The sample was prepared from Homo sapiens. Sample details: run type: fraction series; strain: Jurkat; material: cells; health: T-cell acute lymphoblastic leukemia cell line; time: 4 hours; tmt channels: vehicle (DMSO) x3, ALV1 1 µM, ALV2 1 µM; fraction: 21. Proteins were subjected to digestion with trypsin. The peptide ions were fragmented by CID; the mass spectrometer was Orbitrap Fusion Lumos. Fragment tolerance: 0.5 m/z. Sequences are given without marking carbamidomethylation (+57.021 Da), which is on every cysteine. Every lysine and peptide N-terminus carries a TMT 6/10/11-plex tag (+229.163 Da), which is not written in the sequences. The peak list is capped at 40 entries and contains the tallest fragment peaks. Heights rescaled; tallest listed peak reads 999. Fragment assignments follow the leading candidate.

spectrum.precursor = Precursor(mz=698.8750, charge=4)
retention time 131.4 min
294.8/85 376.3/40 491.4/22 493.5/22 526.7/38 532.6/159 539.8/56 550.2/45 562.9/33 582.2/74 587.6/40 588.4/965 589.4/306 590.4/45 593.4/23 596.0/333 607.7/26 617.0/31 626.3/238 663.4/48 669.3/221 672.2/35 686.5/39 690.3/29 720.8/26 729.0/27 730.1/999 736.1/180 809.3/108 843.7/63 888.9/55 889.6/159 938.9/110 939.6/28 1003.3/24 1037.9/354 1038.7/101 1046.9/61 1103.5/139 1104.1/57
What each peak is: 376.3 y1 +K, 491.4 y2 +D, 588.4 y3 +P, 669.3 y9(2+), 587.6 b1 +K, 493.5 b5(2+), 729.0 b9(2+), 809.3 b10(2+) +C, 888.9 b11(2+) +C, 938.9 b12(2+) +V, 1003.3 b13(2+) +E, 626.3 b2-H2O, 1037.9 b14-H2O(2+) or b14-NH3(2+), 1103.5 y17(2+) or b15(2+), 589.4 y3 M+1
Suggested sequence: KGDILLDENCCVESLPDK, 99%
Mods: only the fixed ones
Calculated monoisotopic mass: 2791.4705 Da
Observed mass: 2791.471 Da